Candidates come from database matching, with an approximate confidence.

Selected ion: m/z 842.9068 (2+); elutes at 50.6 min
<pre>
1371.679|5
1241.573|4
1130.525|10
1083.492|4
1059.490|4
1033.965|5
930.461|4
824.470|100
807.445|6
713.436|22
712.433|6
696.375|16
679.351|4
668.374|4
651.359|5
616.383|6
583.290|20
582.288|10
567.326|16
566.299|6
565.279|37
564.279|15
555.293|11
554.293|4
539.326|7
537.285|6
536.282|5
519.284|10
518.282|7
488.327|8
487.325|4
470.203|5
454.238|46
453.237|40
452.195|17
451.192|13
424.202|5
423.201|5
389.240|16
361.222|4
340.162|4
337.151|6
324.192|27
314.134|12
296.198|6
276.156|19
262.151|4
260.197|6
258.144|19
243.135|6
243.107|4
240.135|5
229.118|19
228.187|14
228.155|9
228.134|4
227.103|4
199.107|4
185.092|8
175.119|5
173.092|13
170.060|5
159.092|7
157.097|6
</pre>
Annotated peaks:
276.156	y2
930.461	y7
1059.490	y8
1130.525	y9
1371.679	y11
185.092	b2
314.134	b3
258.144	y2-H2O
1241.573	y10-NH3
157.097	a2
Suggested sequence: SPELQAEAK[Carboxymethyl]SYFEK, less likely, 35%

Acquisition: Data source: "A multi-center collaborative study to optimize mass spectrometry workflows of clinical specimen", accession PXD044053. The sample was obtained from Homo sapiens. The peptides result from digestion with trypsin. Dissociation method: HCD.